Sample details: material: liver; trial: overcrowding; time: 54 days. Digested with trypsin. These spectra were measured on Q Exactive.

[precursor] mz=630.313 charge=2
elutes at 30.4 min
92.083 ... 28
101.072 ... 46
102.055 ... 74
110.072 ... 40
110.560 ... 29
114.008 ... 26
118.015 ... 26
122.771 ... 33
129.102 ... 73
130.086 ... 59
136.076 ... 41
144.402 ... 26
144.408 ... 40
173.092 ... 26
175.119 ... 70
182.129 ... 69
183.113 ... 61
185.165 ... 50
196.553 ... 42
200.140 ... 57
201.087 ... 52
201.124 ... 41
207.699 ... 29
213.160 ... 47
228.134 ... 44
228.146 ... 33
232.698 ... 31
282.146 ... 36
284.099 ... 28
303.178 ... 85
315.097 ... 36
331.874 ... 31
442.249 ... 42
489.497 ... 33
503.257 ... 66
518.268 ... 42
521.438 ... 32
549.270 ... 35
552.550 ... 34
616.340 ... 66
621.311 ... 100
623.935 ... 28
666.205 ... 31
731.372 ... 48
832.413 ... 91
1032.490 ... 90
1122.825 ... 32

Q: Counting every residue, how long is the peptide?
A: 11 amino acid residues.

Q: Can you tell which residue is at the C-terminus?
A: That is arginine (R).

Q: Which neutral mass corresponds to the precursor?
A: 1258.611 Da, which is the difference m/z − 1.00728 multiplied by 2.

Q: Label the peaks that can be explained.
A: 101.072 a1, 102.055 Imm-E, 175.119 y1, 200.140 a2, 228.134 b2, 282.146 b3-17, 303.178 y2, 503.257 y4, 616.340 y5, 621.311 precursor-18(2+), 731.372 y6, 832.413 y7, 1032.490 y9

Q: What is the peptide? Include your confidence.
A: QVAETDLAEQR, 99%

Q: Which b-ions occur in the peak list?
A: b2.

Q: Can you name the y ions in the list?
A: y1, y2, y4, y5, y6, y7 and y9.

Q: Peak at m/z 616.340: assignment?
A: mz=616.340; ion=y5; description=the last 5 residues (LAEQR), charge 1+